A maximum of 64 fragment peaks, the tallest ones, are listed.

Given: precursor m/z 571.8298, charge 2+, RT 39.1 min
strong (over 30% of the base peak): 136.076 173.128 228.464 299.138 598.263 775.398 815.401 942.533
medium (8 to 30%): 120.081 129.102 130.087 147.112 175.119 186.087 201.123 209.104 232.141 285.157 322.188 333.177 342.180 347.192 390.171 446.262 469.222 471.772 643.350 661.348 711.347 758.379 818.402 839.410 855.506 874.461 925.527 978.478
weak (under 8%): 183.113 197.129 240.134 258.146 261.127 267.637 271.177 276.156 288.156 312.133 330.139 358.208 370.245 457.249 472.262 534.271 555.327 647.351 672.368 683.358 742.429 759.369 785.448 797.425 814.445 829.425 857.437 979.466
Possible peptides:
#1 SISLDRLPNK, almost certain
Mods: none
Calculated monoisotopic mass: 1141.6455 Da
Precursor mass error: -0.4 ppm
Explained intensity: 29%
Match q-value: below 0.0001
From protein: Protein MCM10 homolog (MCM10, Q7L590)
Organism: Homo sapiens
Annotation: 173.128 -> a2, 942.533 -> y8, 129.102 -> y1-H2O, 201.123 -> b2, 147.112 -> y1, 130.087 -> y1-NH3, 471.772 -> y8^2, 855.506 -> y7, 183.113 -> b2-H2O, 672.368 -> b6, 358.208 -> y3, 785.448 -> b7, 742.429 -> y6, 288.156 -> b3
Likely interfering peptide: AHLM(+15.99)EIQVNGGTVAEK/3 at m/z 571.63, with 209.104 -> b2, 276.156 -> y2, 322.188 -> b3, 347.192 -> y3, 446.262 -> y4, 469.222 -> b4, 598.263 -> b5, 661.348 -> y7, 711.347 -> b6, 775.398 -> y8, 839.410 -> b7, 874.461 -> y9

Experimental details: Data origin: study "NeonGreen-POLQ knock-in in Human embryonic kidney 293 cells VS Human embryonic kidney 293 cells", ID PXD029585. The sample is from Homo sapiens. Nuclear extracts (5 mg) immunoprecipitated with mNeonGreen-Trap magnetic agarose beads, on-bead trypsin/LysC digestion, C18 StageTip desalting; label-free nanoLC-MS/MS on Orbitrap Exploris 480. Proteins were cut into peptides with trypsin. The instrument was Orbitrap Exploris 480, and the fragmentation method was HCD.